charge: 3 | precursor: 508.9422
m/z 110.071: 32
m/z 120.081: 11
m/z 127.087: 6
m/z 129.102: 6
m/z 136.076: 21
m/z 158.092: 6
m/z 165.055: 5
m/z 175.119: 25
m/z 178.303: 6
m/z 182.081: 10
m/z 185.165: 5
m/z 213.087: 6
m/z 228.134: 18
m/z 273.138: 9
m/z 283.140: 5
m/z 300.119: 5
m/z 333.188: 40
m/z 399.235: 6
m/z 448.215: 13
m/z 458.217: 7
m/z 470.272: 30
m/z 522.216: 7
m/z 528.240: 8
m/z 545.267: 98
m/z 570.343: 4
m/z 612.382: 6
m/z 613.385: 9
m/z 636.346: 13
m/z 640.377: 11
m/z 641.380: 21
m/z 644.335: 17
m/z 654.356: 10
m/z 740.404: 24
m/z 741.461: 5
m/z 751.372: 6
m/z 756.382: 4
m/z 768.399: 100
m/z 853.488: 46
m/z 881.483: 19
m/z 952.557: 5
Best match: RLEAPSNIVPDSAR - very strong, 99%
Modified residues: none | Elemental formula: C64H109N21O22 | Mass error: -0.5 ppm | Intensity explained: 74% | Bond coverage: 9 of 13 | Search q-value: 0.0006 | Protein match: Alpha-2-macroglobulin (O3P69_017494, A0AAW0TWQ8) | Species: Scylla paramamosain | Observed mass: 1523.805 Da | Residues the ladder does not order: R1-E3, P5-S6, S12-A13
Marked peaks: 127.087 is b2-NH3++; 158.092 is y1-NH3; 175.119 is y1; 213.087 is internal PD; 228.134 is internal NI; 273.138 is y5++; 300.119 is internal PDS; 333.188 is y3; 399.235 is b3; 448.215 is y4; 470.272 is b4; 528.240 is y5-NH3; 545.267 is y5; 636.346 is b6-H2O; 644.335 is y6; 654.356 is b6; 740.404 is a7; 751.372 is b7-NH3; 768.399 is b7; 853.488 is a8; 881.483 is b8

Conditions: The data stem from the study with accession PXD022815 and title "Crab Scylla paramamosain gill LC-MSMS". The sample was prepared from Scylla paramamosain. Proteins were digested with trypsin. Spectra were recorded on Orbitrap Fusion Lumos using HCD fragmentation.